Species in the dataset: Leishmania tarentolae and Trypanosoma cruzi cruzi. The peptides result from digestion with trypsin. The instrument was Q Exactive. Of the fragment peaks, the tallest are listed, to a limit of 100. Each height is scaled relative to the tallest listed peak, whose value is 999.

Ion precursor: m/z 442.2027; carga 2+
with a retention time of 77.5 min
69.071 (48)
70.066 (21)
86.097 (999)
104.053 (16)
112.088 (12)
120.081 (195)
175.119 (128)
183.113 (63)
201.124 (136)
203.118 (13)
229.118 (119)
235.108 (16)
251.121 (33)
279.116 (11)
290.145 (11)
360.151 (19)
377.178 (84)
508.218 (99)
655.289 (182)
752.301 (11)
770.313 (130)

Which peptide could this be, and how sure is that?
1) IDFMSDR (prob. 0.99)

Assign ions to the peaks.
- 86.097: immonium L/I
- 104.053: immonium M
- 112.088: immonium R-NH3
- 120.081: immonium F
- 175.119: y1
- 201.124: a2
- 229.118: b2
- 251.121: FM-CO internal
- 279.116: FM internal
- 290.145: y2
- 360.151: y3-NH3
- 377.178: y3
- 508.218: y4
- 655.289: y5
- 752.301: y6-H2O
- 770.313: y6

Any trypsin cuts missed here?
None present.

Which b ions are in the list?
b2.

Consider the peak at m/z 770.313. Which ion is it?
The peak at m/z 770.313 is y6: the last 6 residues (DFMSDR), charge 1+.

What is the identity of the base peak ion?
mz=86.097; ion=immonium L/I; description=the immonium ion of leucine or isoleucine